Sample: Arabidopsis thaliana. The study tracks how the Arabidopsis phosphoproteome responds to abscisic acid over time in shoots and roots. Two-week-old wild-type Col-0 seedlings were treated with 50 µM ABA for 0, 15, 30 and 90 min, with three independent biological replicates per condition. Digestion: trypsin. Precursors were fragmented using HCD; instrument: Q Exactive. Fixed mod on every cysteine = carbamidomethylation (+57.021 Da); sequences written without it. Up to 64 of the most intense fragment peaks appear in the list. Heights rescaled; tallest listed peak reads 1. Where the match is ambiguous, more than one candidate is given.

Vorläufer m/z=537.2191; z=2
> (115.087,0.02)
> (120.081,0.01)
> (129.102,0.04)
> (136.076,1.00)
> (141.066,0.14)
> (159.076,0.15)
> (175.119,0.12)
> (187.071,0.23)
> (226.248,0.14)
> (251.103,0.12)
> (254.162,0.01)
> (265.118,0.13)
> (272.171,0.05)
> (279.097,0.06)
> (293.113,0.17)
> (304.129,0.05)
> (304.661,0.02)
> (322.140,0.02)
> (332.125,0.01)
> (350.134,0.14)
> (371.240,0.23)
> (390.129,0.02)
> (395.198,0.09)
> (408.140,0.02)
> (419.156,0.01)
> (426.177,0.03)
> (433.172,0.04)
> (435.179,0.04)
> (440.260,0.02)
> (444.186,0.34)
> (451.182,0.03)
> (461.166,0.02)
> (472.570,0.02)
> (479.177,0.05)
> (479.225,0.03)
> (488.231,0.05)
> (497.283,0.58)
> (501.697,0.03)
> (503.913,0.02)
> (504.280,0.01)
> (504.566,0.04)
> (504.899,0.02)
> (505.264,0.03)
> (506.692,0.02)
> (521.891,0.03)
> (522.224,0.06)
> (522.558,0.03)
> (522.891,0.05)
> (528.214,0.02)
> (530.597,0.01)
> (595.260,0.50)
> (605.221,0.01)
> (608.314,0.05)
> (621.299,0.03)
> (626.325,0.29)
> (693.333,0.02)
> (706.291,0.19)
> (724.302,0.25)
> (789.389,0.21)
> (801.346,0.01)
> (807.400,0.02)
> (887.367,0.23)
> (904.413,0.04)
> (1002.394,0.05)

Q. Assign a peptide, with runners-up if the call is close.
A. {"ADYEGS[Phospho]PVR": "high, 99%"}

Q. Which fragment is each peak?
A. 136.076 Y immonium | 497.283 y5-98 | 595.260 y5 | 444.186 y7^2 | 626.325 y6-98 | 724.302 y6 | 887.367 y7 | 187.071 b2 | 371.240 y3 | 789.389 y7-98 | 706.291 y6-18 | 293.113 internal YE | 159.076 a2 | 350.134 b3 | 265.118 internal YE-28 | 175.119 y1 | 251.103 internal DY-28 | 395.198 y7-98^2 | 279.097 internal DY | 1002.394 y8 | 488.231 parent-98^2 | 479.177 b4 | 904.413 y8-98 | 435.179 y7-18^2 | 501.697 y8^2 | 451.182 a4 | 440.260 y4-98 | 408.140 internal DYE | 528.214 parent-18^2 | 461.166 b4-18 | 322.140 a3 | 390.129 internal DYE-18 | 605.221 b6-98 | 332.125 b3-18 | 801.346 b8-98

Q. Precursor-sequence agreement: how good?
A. Compared with the calculated m/z (537.2186), the error amounts to +0.9 ppm.